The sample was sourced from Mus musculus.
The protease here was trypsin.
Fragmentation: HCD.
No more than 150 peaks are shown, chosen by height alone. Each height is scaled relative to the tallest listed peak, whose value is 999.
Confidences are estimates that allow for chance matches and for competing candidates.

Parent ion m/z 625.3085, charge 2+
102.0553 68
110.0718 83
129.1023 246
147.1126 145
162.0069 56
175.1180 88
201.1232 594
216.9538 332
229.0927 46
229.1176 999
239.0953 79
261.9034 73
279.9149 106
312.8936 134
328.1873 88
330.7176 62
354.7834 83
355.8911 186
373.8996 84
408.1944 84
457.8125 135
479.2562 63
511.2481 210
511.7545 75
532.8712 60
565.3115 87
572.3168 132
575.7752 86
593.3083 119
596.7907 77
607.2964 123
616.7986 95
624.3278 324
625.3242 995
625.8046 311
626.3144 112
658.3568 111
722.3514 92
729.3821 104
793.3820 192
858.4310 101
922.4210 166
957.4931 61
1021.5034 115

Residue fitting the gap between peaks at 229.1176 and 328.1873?
A difference of 99.0697 is observed; it matches valine (V), residue mass 99.0684.

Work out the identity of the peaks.
y1 +K: 147.11
y3 +NM[Oxidation]: 408.19
y6 +GKE: 722.35
y7 +A: 793.38
y8 +E: 922.42
y9 +V: 1021.50
y9++: 511.25
y10++ +E: 575.78
b2 +VE: 229.12
b3 +V: 328.19
y1-H2O: 129.10
y6-CH4SO: 658.36
y8-CH4SO: 858.43
y9-CH4SO++: 479.26
a2: 201.12
precursor-CH4SO++: 593.31
precursor-NH3++: 616.80
imm(E): 102.06
y9++ M+1: 511.75

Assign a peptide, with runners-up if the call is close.
VEVEAGKENM[Oxidation]K - 0.99

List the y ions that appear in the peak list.
y1, y3, y6, y7, y8, y9 and y10.

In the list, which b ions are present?
b2 and b3.